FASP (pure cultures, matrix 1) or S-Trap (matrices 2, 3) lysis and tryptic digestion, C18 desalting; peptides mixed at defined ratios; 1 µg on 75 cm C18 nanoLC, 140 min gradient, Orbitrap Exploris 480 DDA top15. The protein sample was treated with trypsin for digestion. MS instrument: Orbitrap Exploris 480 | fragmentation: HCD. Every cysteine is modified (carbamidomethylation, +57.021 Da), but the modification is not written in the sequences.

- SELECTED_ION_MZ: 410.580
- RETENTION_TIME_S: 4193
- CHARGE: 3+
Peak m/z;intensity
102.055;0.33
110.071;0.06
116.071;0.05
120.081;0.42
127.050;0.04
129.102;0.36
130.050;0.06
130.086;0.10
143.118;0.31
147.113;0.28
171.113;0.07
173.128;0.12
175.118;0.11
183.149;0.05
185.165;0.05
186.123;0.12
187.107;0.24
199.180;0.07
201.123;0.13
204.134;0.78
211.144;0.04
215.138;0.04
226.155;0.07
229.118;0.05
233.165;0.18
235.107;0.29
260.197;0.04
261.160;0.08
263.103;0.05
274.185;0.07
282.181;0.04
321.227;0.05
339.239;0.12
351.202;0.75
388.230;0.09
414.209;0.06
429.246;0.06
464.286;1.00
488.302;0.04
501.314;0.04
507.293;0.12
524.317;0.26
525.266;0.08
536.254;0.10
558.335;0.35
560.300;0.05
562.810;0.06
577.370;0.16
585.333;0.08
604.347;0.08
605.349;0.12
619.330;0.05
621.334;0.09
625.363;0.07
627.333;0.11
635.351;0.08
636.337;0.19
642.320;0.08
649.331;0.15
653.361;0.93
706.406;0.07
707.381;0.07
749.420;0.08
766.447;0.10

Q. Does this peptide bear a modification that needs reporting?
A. Negative.

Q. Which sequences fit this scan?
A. KPLANEILFGK
Est. probability: 0.99

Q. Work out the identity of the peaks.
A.
y1: 147.11
y2: 204.13
y3: 351.20
y4: 464.29
y5: 577.37
y6: 706.41
b2: 226.16
b3: 339.24
b5: 524.32
b6: 653.36
b7: 766.45
y1-H2O: 129.10
y1-NH3: 130.09
y2-H2O: 186.12
y2-NH3: 187.11
b3-H2O: 321.23
b5-NH3: 507.29
b6-H2O: 635.35
b6-NH3: 636.34
b7-NH3: 749.42
a6: 625.36
internal-PL-CO: 183.15
internal-PL: 211.14
internal-LF-CO: 233.17
internal-LF: 261.16
internal-PLA: 282.18
internal-PLANE: 525.27
Imm-E: 102.06
Imm-F: 120.08